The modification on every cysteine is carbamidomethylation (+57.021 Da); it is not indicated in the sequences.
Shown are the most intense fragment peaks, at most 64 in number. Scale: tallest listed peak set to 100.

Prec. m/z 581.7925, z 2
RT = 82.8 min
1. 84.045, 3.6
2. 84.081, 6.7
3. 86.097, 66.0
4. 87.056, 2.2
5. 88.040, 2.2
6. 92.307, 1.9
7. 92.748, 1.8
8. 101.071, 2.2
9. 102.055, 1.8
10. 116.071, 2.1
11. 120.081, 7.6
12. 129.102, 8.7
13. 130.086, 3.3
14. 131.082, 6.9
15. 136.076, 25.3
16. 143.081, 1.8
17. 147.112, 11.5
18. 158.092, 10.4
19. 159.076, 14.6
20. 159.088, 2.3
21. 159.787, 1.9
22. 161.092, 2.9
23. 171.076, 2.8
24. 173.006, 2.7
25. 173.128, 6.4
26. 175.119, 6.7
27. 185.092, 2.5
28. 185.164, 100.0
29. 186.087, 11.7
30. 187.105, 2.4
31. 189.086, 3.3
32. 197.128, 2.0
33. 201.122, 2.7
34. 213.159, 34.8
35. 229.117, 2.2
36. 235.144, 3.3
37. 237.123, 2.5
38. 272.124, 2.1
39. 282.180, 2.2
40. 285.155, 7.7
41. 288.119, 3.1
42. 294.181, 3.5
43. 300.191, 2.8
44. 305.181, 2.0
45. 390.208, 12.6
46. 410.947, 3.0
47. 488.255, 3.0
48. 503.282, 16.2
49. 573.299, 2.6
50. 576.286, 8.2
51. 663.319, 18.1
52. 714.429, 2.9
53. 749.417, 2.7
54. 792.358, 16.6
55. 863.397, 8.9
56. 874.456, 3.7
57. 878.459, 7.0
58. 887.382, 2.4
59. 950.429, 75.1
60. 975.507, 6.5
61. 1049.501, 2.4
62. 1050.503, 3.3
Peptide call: LVSAESWGTGR (confidence 90%)
Mods: none
Formula: C50H79N15O17
Error: -6.4 ppm
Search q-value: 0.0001
Protein match: RL4e, ribosomal protein 4e 60S large ribosomal subunit (RL4e, B8C239)
Location: 59-69
Measured neutral mass: 1161.570 Da
Peak identities: immonium E-H2O (84.045), immonium L/I (86.097), immonium E (102.055), SA-CO internal (131.082), y1-NH3 (158.092), SA internal (159.076), y1 (175.119), a2 (185.164), b2 (213.159), b3-H2O (282.180), SAE internal (288.119), b3 (300.191), y4 (390.208), y5 (576.286), y6 (663.319), y7 (792.358), y8 (863.397), y9 (950.429), y10 (1049.501)

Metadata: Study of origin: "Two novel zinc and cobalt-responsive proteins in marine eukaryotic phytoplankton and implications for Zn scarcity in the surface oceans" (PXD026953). Experimental condition: organism: Thalassiosira pseudonana; strain: CCMP1335; material: whole cells; treatment: zinc added (no cobalt); time: log phase; medium: EDTA-buffered trace metal seawater medium. Proteins were proteolysed with trypsin. These spectra were measured on Q Exactive.